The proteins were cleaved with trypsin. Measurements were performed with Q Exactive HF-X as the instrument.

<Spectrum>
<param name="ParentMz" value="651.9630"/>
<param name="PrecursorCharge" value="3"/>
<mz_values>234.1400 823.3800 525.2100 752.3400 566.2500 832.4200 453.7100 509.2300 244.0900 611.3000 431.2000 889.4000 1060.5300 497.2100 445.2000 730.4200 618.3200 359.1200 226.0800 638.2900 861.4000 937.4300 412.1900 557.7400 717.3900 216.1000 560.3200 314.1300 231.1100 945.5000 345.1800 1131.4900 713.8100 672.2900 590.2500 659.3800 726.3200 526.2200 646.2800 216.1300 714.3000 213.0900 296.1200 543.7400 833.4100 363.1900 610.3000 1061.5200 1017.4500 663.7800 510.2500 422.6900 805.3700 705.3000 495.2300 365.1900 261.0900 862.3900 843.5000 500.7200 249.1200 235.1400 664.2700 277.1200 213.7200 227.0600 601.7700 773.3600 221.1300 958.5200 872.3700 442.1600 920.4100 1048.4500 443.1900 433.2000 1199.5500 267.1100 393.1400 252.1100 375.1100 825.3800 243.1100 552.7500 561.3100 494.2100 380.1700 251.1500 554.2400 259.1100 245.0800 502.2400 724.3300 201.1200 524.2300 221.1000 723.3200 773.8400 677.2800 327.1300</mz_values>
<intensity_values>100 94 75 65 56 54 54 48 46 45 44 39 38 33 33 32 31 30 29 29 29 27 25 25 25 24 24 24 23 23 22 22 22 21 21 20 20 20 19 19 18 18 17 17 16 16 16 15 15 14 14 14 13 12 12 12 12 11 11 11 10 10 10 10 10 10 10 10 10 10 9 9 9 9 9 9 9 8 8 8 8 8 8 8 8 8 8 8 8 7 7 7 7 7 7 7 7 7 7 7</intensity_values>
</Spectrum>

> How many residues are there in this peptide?
The peptide is 16 residues long.

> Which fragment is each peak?
363.1900 [y3], 510.2500 [y4], 611.3000 [y5], 726.3200 [y6], 823.3800 [y7], 412.1900 [y7^2], 937.4300 [y8], 601.7700 [y10^2], 259.1100 [b2], 525.2100 [b4], 638.2900 [b5], 752.3400 [b6], 889.4000 [b7], 445.2000 [b7^2], 1017.4500 [b8], 509.2300 [b8^2], 1131.4900 [b9], 566.2500 [b9^2], 672.2900 [b11^2], 216.1300 [y2-H2O], 345.1800 [y3-H2O], 805.3700 [y7-H2O], 920.4100 [y8-NH3], 1048.4500 [y9-NH3], 872.3700 [b7-NH3], 500.7200 [b8-NH3^2], 557.7400 [b9-NH3^2], 663.7800 [b11-NH3^2], 713.8100 [b12-H2O^2], 714.3000 [b12-NH3^2], 231.1100 [a2], 497.2100 [a4], 610.3000 [a5], 861.4000 [a7], 646.2800 [p-NH3^3], 243.1100 [QN internal], 251.1500 [HL internal], 252.1100 [NH internal], 267.1100 [EH internal], 327.1300 [NPD internal], 365.1900 [HLN internal], 494.2100 [NHQN internal], 677.2800 [PDTFES internal]

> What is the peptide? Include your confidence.
#1 [-17.0265]-QFEHLNHQNPDTFESK (high)